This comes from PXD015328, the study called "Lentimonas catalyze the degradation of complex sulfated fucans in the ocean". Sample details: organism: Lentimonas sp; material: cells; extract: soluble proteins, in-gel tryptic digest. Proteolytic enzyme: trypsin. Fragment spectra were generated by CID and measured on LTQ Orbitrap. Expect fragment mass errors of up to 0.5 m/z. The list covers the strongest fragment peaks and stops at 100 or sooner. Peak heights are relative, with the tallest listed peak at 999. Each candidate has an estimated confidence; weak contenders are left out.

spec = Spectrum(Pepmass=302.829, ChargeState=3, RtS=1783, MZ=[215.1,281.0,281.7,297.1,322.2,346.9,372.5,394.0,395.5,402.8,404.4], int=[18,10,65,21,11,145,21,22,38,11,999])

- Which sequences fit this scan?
  VDKLEM[Oxidation]R, probability 0.95

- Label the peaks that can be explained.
  346.9 [y5++]; 404.4 [y6++]; 297.1 [precursor-H2O+++]

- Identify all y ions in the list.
  y5 and y6.

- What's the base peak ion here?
  The peak at m/z 404.4 comes from y6++, that is, the last 6 residues (DKLEMR), charge 2+.

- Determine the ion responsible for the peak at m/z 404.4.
  At m/z 404.4: y6++, corresponding to the last 6 residues (DKLEMR), charge 2+.

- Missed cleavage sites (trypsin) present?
  Cleavage did not occur after K3; the total is 1.